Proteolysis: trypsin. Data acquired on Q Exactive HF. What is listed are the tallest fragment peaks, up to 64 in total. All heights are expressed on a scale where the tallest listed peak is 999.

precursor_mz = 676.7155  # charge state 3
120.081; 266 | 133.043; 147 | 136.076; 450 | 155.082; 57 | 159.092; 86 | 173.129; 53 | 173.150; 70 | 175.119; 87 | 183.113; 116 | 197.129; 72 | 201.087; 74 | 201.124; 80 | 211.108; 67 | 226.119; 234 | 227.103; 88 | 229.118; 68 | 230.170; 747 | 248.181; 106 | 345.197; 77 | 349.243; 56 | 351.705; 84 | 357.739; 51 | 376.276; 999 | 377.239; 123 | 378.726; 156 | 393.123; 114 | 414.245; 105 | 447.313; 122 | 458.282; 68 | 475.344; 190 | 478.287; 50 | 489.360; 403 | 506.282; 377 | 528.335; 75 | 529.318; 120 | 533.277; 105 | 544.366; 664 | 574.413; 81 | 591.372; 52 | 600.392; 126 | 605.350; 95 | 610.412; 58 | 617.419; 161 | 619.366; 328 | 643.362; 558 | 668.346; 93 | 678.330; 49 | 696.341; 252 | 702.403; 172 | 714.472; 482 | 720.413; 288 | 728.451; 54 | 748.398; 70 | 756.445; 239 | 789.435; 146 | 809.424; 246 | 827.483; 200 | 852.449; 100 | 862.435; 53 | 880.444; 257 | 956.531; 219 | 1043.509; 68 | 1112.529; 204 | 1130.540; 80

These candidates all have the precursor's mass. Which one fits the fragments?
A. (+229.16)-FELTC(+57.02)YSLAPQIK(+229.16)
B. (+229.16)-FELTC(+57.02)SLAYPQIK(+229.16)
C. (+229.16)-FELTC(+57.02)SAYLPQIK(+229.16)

A = (+229.16)-FELTC(+57.02)YSLAPQIK(+229.16). Matches among the b and y ions: 12 for A, 10 for B and 10 for C.

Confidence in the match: 99%
Ion assignments: immonium F 120.081; immonium C(cam) 133.043; immonium Y 136.076; int(SL-CO) 173.129; int(SL-H2O) 183.113; int(SL) 201.124; int(PQ) 226.119; tag ion 230.170; a(1) 349.243; y(4) 2+ 357.739; y(1) 376.276; b(1) 377.239; a(2) 478.287; y(2) 489.360; b(2) 506.282; a(3) 591.372; y(3)-NH3 600.392; y(3) 617.419; b(3) 619.366; b(4)-H2O 702.403; y(4) 714.472; b(4) 720.413; a(5) 852.449; b(5)-H2O 862.435; b(5) 880.444; b(6) 1043.509; b(7)-H2O 1112.529; b(7) 1130.540